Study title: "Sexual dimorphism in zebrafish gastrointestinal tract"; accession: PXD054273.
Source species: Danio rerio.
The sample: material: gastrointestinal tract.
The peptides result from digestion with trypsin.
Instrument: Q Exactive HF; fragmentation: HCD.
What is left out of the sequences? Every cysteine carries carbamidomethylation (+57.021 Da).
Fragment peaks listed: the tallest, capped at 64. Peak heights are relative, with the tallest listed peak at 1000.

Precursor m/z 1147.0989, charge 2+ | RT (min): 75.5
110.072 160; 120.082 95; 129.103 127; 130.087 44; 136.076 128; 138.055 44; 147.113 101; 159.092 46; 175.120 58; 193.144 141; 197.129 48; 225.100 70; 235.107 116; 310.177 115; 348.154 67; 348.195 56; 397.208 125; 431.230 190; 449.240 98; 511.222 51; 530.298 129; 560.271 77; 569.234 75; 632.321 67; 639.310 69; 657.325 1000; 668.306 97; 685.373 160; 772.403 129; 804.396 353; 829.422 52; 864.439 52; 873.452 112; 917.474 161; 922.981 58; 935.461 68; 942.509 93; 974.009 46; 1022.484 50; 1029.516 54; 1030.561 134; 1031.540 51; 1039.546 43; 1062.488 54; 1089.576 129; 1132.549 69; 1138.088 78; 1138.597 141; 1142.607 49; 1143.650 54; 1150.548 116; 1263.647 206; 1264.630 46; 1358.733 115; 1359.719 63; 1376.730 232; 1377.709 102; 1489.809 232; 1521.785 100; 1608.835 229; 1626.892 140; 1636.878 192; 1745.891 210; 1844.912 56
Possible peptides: {"AYLTVHSYSQLLLFPYSYK": 0.99}
Calculated monoisotopic mass: 2292.1831 Da; Precursor mass error: +0.1 ppm; Matched intensity: 81%; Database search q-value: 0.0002; Observed mass: 2292.183 Da; Residues whose order the peaks leave open: A1-Y2
Fragment ions:
657.325	y(5)
804.396	y(6)
1376.730	b(12)
1489.809	b(13)
1608.835	y(13)
1745.891	y(14)
1263.647	b(11)
1636.878	b(14)
431.230	b(4)-18
917.474	y(7)
110.072	imm. H
685.373	b(6)
1138.597	precursor-17^2+
1030.561	y(8)
772.403	b(7)
530.298	b(5)-18
136.076	imm. Y
129.103	y(1)-18
397.208	y(3)
235.107	b(2)
1150.548	b(10)
310.177	y(2)
1358.733	y(11)
873.452	y(14)^2+
147.113	y(1)
1521.785	y(12)
449.240	b(4)
120.082	imm. F
1138.088	precursor-18^2+
560.271	y(4)
225.100	internal HS
1132.549	b(10)-18
639.310	y(5)-18
935.461	b(8)
348.154	internal PYS
632.321	b(11)^2+
1359.719	b(12)-17
922.981	y(15)^2+
348.195	b(3)
1143.650	y(9)
864.439	y(14)-18^2+
511.222	internal PYSY
1022.484	b(9)
130.087	y(1)-17